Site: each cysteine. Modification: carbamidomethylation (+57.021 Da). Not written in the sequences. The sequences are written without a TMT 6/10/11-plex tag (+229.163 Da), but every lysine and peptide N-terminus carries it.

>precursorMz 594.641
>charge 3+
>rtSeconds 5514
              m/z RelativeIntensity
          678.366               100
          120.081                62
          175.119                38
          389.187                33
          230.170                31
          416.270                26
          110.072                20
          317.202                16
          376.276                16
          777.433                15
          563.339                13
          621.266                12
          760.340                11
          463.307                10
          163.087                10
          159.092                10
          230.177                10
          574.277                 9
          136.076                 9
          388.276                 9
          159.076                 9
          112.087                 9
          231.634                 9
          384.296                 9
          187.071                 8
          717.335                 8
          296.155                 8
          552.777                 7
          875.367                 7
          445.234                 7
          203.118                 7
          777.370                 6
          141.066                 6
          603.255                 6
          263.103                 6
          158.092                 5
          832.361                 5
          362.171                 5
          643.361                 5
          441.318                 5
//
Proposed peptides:
#1 SVFDVLDGEEMRR: 99%
Formula: C73[13C]4H125N20[15N]O25S; Calculated mass: 1780.8981 Da; Intensity explained: 76%; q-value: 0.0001; From protein: Cap-specific mRNA (nucleoside-2'-O-)-methyltransferase 1 (CMTR1, Q8N1G2); Position in protein: 204-216; Neutral mass: 1780.901 Da; Order taken from the database: L6-D7, G8-E9, M11-R12
Interpreted peaks:
  112.087 Imm-R-NH3
  120.081 Imm-F
  158.092 y1-NH3
  159.076 internal GE-CO
  175.119 y1
  187.071 internal GE
  230.170 whole tag
  231.634 y3++
  263.103 internal FD
  296.155 y4++
  317.202 b1
  362.171 internal VFD
  388.276 a2
  389.187 y6++
  416.270 b2
  445.234 y3-NH3
  552.777 y9++
  563.339 b3
  574.277 y4-NH3
  678.366 b4
  760.340 y6-NH3
  777.370 y6
  777.433 b5
  875.367 y7-NH3

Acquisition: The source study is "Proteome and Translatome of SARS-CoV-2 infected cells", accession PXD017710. The sample was taken from Homo sapiens. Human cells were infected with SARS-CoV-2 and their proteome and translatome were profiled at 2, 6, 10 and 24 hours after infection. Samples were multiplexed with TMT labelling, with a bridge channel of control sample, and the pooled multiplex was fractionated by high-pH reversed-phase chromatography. Experimental condition: run type: fraction series; material: cells; fraction: 3. Cleaved with trypsin. Spectra were recorded on Q Exactive HF using HCD fragmentation.